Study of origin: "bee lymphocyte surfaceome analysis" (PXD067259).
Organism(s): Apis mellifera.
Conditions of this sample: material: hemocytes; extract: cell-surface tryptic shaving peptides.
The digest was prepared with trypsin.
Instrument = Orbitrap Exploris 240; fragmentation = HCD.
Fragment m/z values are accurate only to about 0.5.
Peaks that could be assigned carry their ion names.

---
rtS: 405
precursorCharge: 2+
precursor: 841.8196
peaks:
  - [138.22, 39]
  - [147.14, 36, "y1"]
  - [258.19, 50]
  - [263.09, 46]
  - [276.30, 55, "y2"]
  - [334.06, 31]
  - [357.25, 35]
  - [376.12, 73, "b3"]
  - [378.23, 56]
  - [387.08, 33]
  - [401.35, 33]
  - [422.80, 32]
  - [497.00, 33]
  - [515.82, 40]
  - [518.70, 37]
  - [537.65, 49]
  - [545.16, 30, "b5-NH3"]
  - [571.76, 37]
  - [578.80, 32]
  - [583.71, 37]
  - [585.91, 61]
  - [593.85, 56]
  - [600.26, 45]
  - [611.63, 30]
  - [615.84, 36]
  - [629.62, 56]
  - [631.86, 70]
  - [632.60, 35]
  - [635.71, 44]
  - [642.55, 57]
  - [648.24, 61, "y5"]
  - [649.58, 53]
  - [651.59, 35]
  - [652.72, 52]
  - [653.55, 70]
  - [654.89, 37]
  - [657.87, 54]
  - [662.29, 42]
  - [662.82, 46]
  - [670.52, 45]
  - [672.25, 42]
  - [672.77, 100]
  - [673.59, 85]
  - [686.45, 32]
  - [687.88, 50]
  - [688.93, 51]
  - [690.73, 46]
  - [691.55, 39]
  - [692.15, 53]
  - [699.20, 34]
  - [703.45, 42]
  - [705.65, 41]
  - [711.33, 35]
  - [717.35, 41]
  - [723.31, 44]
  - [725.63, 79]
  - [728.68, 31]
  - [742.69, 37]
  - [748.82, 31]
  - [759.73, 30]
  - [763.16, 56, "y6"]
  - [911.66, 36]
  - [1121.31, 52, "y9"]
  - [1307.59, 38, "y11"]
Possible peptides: {"IDM[+15.9949]DANEDDQDEEK": "80%"}
Neutral mass: 1681.625 Da